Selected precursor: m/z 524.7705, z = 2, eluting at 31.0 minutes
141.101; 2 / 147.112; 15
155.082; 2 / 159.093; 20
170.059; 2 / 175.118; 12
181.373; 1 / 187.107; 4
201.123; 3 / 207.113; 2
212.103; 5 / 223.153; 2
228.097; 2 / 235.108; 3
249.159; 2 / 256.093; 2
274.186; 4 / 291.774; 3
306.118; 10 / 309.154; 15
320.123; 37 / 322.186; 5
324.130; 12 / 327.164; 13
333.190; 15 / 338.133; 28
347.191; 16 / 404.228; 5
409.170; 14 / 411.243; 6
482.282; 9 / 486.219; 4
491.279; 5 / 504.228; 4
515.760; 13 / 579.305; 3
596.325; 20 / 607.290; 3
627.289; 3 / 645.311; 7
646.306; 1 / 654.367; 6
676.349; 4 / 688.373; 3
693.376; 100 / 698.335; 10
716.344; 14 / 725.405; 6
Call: EGHAHLAWK (confidence 98%)
Monoisotopic mass: 1047.5250 Da; Share of listed intensity explained: 29%
Interpreted peaks: y1 at 147.112; y2 at 333.190; y3 at 404.228; y5 at 654.367; y6 at 725.405; b3 at 324.130; b6 at 645.311; b7 at 716.344; b3-H2O at 306.118; b6-H2O at 627.289; b7-H2O at 698.335; parent-H2O++ at 515.760; int AHL at 322.186; imm. W at 159.093

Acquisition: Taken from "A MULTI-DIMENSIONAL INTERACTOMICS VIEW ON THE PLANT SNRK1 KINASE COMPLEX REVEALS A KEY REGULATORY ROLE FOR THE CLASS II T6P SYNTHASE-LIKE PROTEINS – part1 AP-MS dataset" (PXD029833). Sample from Arabidopsis thaliana. Protease for the digest: trypsin.